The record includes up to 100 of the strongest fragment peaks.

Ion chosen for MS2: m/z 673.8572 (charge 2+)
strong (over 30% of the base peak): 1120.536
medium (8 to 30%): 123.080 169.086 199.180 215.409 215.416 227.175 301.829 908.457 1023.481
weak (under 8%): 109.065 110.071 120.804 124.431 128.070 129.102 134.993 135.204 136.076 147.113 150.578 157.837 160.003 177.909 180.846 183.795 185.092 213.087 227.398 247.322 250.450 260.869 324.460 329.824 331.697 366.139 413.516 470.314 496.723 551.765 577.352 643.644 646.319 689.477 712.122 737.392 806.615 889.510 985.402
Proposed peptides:
1. LLPDGNGEFTRK | 0.90
Monoisotopic mass: 1345.6990 Da
Precursor error: +0.6 ppm
Share of listed intensity explained: 51%
Cleavages seen: 5 of 11
Observed mass: 1345.700 Da
Stretches of unproven order: G5-N6, G7-R11
What each peak is:
ion	m/z
y1-H2O	129.102
y1	147.113
int PD-CO	185.092
a2	199.180
int PD	213.087
b2	227.175
y10-H2O++	551.765
y6	737.392
y8	908.457
y9	1023.481
y10	1120.536

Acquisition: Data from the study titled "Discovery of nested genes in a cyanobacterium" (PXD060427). The biological material was derived from Synechocystis sp. PCC 6803. The study combined ribosome profiling and deep proteomics to identify nested genes in the cyanobacterium Synechocystis sp. PCC 6803. FLAG-tagged proteins, including nested-gene products and their host-gene products, with sfGFP-FLAG as control, were expressed from a rhamnose-inducible plasmid and subjected to anti-FLAG co-immunoprecipitation in triplicate. Proteins were subjected to digestion with trypsin. Mass spectrometer used: Q Exactive HF. Multiply charged fragments may be listed at their singly charged m/z, since the data were charge-deconvoluted.